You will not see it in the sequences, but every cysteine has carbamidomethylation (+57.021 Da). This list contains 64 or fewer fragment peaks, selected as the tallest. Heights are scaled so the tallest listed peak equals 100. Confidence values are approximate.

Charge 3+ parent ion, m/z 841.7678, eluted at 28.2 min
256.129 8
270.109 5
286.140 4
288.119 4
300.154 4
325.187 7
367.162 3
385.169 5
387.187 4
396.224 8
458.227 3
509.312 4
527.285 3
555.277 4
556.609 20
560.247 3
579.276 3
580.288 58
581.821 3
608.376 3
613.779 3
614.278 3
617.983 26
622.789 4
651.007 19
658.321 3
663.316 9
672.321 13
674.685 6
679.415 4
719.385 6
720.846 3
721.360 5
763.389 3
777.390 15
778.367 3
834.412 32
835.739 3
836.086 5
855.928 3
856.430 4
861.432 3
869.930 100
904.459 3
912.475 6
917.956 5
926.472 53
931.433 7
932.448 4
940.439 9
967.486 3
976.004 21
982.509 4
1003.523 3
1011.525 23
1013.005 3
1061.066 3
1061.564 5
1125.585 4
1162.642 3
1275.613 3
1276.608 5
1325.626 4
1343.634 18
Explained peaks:
ion	m/z
b8	931.433
b10^2	579.276
b11^2	622.789
b12	1343.634
b12^2	672.321
b13^2	720.846
b14^2	777.390
b15^2	834.412
b16^2	869.930
b17^2	926.472
b18^2	976.004
b19^2	1011.525
b20^2	1061.066
b21^2	1125.585
y3-18	256.129
y4-18	385.169
y6-18	555.277
y12-18	1162.642
b11-18^2	613.779
b11-17^2	614.278
b12-18	1325.626
b12-18^2	663.316
b17-17^2	917.956
b18-17^2	967.486
parent-17^3	836.086
internal-EGT-18	270.109
internal-VEG	286.140
internal-EGT	288.119
internal-AVE	300.154
internal-PIN	325.187
internal-VEGT	387.187
internal-PINA	396.224
internal-PINAL	509.312
internal-PINALV	608.376
b20^2 M+1	1061.564
Proposed peptide: TLANQEHHPESVPINALVAVEGTP, probability 0.99
Elemental formula: C110H175N31O37
Theoretical neutral mass: 2522.2765 Da
Precursor mass error: +2.0 ppm
Bonds covered: 13 of 23
Protein: Biotin synthase (bioB, Q1DCV9)
Location: 235-258
Taxon: Myxococcus xanthus
Order not shown by the fragments: T1-H8, P9-E10, G22-P24

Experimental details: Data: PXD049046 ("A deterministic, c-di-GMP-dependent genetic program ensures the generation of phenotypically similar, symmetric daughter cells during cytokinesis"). The biological material was derived from Myxococcus xanthus. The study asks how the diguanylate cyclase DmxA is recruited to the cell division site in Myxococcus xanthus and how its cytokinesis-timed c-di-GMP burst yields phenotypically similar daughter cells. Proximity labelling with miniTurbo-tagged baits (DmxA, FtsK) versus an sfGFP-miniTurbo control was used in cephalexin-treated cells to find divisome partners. The sample: material: cells; treatment: biotin 100 µM and cephalexin 35 µg/ml; time: 4 h; medium: 1% CTT liquid medium; extract: streptavidin enrichment of biotinylated proteins, on-bead tryptic digest. Proteins were digested with trypsin. Which instrument and fragmentation? Orbitrap Exploris 480 and HCD.